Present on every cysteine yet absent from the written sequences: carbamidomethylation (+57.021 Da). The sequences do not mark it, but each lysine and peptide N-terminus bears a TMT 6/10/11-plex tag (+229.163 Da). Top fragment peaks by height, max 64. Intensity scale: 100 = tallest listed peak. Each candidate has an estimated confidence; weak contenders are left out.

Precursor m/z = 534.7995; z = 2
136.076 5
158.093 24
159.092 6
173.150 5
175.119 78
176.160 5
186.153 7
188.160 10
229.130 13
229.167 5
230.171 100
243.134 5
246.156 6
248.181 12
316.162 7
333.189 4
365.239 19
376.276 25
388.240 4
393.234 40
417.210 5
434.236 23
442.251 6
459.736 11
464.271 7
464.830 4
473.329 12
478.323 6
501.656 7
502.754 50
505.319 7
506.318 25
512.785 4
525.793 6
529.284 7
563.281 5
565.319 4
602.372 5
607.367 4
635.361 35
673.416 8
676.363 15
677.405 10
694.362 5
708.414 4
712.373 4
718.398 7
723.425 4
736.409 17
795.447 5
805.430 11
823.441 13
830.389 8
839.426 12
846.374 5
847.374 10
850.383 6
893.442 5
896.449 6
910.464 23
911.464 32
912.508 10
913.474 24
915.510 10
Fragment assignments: y(1) +R (175.12), y(2) +A (246.16), y(3) +S (333.19), y(4) +T (434.24), y(5) +E (563.28), y(6) +I (676.36), b(1) +Y (393.23), b(2) +I (506.32), b(3) +E (635.36), b(4) +T (736.41), b(5) +S (823.44), y(1)-NH3 (158.09), y(2)-NH3 (229.13), y(3)-NH3 (316.16), y(4)-NH3 (417.21), b(4)-H2O (718.40), b(5)-H2O (805.43), a(1) (365.24), a(2) (478.32), a(3) (607.37), a(4) (708.41), a(5) (795.45), parent-H2O²⁺ (525.79), internal-IE (243.13), imm(Y) (136.08), cleaved tag (230.17)
Possible peptides:
* YIETSAR 99%
PTMs: only the fixed ones
Monoisotopic mass: 1067.5814 Da
Intensity explained: 55%
Bonds covered: 6 of 6
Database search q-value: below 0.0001
Protein: Ras-related protein Rab-39B (Rab39b, Q8BHC1)
Position in protein: 149-155
Organism: Mus musculus
Order not fixed by the main ion series: none

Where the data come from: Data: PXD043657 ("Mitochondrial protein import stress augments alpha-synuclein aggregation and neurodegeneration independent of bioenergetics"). Sample organism: Mus musculus. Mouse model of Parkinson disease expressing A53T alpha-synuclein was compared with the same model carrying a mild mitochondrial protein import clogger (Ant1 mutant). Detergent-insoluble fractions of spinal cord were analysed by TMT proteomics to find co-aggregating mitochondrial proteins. Sample details: material: spinal cord, Triton X-100 insoluble fraction; extract: 0.5% Triton X-100 insoluble fraction. Protease for the digest: trypsin. Acquisition instrument: Orbitrap Fusion Lumos.